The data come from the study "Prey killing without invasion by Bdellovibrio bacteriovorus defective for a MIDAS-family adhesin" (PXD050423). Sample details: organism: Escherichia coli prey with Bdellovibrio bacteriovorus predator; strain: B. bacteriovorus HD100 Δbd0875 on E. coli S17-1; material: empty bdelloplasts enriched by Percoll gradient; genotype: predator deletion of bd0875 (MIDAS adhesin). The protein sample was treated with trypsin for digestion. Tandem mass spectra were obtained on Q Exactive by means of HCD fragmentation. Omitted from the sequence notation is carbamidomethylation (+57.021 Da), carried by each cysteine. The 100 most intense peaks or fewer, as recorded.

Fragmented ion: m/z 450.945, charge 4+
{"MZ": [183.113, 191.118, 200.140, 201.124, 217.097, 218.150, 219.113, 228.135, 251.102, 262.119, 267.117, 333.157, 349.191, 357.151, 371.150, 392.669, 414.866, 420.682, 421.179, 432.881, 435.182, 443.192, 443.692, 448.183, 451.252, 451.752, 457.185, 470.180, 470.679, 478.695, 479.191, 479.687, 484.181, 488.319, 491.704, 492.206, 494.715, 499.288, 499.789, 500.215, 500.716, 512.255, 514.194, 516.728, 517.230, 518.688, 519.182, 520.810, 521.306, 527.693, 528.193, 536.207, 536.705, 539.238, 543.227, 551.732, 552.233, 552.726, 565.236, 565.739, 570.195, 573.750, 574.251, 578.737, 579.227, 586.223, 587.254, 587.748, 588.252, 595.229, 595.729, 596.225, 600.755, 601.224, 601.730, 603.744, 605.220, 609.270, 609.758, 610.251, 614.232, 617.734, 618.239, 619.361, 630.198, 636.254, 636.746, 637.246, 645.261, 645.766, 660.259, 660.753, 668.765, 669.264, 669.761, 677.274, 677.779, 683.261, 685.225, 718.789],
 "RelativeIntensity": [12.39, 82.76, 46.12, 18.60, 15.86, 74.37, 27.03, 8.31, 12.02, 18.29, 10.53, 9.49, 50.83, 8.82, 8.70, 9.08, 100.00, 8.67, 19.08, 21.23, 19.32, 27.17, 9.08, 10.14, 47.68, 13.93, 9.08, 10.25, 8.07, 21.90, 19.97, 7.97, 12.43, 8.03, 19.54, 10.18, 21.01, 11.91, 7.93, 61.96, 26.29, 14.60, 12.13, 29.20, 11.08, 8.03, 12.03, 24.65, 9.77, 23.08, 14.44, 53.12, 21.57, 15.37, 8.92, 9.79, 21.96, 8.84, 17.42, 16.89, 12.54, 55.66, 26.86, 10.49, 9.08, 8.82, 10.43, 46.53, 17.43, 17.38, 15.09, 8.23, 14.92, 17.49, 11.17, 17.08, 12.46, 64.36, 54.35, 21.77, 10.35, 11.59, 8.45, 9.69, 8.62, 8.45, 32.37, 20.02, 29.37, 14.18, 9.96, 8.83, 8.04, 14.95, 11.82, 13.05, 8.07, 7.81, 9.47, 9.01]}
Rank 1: AFNIEQATFNDYMAK with a calcium ion in place of two protons (+37.947 Da); the site is not settled (highly likely, 90%)
Measured neutral mass: 1799.751 Da
Labelled peaks:
191.118 → a2
200.140 → y2-H2O
201.124 → y2-NH3
218.150 → y2
219.113 → b2
333.157 → b3
349.191 → y3
512.255 → y4
609.270 → y5-H2O
610.251 → y5-NH3
669.264 → y11-H2O++
669.761 → y11-H2O++ isotope